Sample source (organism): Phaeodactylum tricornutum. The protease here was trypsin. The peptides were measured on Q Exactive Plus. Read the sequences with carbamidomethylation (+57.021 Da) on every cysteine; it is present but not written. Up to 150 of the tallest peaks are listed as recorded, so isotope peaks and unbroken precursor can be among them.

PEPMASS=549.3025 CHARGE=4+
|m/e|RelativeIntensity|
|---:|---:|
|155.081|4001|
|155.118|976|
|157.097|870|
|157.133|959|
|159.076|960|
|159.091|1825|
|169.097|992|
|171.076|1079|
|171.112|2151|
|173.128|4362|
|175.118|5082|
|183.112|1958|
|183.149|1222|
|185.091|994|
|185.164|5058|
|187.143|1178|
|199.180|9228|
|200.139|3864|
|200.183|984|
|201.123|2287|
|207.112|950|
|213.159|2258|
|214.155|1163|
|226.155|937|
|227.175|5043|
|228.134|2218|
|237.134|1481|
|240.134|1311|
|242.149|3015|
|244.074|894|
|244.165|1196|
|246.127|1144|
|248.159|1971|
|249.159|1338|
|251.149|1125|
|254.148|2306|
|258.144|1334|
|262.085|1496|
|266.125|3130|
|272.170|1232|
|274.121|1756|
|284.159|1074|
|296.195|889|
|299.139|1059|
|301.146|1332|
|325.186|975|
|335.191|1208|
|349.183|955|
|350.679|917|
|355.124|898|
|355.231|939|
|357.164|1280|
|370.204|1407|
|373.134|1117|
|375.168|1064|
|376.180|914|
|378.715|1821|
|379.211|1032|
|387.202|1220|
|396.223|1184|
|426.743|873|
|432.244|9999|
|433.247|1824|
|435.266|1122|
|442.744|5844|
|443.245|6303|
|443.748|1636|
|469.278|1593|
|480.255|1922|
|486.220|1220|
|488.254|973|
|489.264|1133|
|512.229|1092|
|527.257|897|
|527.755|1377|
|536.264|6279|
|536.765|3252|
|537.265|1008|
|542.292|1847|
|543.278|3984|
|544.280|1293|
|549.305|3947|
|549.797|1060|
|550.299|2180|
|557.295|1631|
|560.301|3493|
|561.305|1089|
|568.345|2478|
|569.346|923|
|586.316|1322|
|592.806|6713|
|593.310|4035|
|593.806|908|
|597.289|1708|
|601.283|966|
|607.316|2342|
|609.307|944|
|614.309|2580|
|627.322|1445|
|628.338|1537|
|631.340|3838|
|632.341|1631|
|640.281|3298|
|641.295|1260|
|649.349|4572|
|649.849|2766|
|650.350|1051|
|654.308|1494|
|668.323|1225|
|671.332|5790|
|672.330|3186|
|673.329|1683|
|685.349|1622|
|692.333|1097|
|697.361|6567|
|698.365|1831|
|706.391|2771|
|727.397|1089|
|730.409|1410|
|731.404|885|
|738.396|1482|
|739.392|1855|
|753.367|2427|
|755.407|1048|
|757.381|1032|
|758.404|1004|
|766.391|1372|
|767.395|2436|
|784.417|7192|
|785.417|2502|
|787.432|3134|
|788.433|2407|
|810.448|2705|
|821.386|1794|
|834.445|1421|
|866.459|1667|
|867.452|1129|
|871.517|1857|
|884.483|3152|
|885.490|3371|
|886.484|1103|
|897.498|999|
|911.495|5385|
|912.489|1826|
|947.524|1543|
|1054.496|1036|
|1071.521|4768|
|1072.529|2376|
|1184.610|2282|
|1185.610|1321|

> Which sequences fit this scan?
VAKEENLIILCTIHQPSTK
Conf.: secure
Also possible: n/a

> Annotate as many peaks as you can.
248.159 (y2) | 335.191 (y3) | 432.244 (y4) | 560.301 (y5) | 697.361 (y6) | 349.183 (y6(2+)) | 810.448 (y7) | 911.495 (y8) | 1071.521 (y9) | 536.264 (y9(2+)) | 1184.610 (y10) | 592.806 (y10(2+)) | 649.349 (y11(2+)) | 171.112 (b2) | 557.295 (b5) | 671.332 (b6) | 784.417 (b7) | 897.498 (b8) | 542.292 (y5-H2O) | 543.278 (y5-NH3) | 1054.496 (y9-NH3) | 527.257 (y9-H2O(2+)) | 527.755 (y9-NH3(2+)) | 654.308 (b6-NH3) | 767.395 (b7-NH3) | 549.305 (precursor(4+)) | 355.124 (internal-EEN-H2O) | 373.134 (internal-EEN) | 375.168 (internal-LCT) | 387.202 (internal-ILC) | 480.255 (internal-TIHQ) | 486.220 (internal-EENL) | 488.254 (internal-ILCT) | 512.229 (internal-CTIH) | 433.247 (y4 iso1) | 536.765 (y9(2+) iso1) | 537.265 (y9(2+) iso2) | 544.280 (y5-NH3 iso1) | 561.305 (y5 iso1) | 593.310 (y10(2+) iso1) | 649.849 (y11(2+) iso1) | 650.350 (y11(2+) iso2) | 672.330 (b6 iso1) | 673.329 (b6 iso2) | 698.365 (y6 iso1) | 785.417 (b7 iso1) | 1072.529 (y9 iso1) | 1185.610 (y10 iso1)
Likely interfering peptide: VLPGVAALNDK (2+, m/z 548.82): 213.159 (b2) | 376.180 (y3) | 489.264 (y4) | 631.340 (y6) | 730.409 (y7) | 787.432 (y8) | 884.483 (y9)